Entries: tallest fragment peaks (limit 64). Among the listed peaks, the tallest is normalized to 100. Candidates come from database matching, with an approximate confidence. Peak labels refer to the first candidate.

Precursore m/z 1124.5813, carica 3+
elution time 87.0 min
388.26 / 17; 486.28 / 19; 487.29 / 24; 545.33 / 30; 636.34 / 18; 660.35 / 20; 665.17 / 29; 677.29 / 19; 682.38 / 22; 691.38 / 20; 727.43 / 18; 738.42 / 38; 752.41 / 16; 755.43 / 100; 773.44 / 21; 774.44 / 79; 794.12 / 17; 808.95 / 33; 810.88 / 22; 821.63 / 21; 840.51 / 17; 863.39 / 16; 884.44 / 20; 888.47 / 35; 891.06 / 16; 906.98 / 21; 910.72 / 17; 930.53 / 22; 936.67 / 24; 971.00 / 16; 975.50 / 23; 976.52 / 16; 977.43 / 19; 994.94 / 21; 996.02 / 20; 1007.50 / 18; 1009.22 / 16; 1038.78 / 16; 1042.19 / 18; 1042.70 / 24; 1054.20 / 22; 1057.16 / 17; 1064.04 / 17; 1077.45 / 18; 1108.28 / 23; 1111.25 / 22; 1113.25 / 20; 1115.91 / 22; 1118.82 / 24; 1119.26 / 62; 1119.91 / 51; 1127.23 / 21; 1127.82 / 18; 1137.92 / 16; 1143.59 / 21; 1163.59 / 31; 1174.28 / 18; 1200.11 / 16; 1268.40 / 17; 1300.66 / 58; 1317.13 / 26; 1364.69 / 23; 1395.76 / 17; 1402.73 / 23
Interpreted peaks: 388.26 = y3, 888.47 = y8, 975.50 = y9, 486.28 = b5, 660.35 = b7, 773.44 = b8, 971.00 = y17-H2O++, 755.43 = b8-H2O, 1395.76 = b14-H2O
Proposed peptides:
1. LTGLTSSIPEMILGHLFSQEELSGNSELIQK [60%]
2. something else [40%]
Observed mass: 3370.722 Da

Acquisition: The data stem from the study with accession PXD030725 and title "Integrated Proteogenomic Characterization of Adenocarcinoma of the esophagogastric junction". Derived from Homo sapiens. Conditions of this sample: material: esophagogastric junction tissue. Enzyme used for proteolysis: trypsin. MS used: autoflex.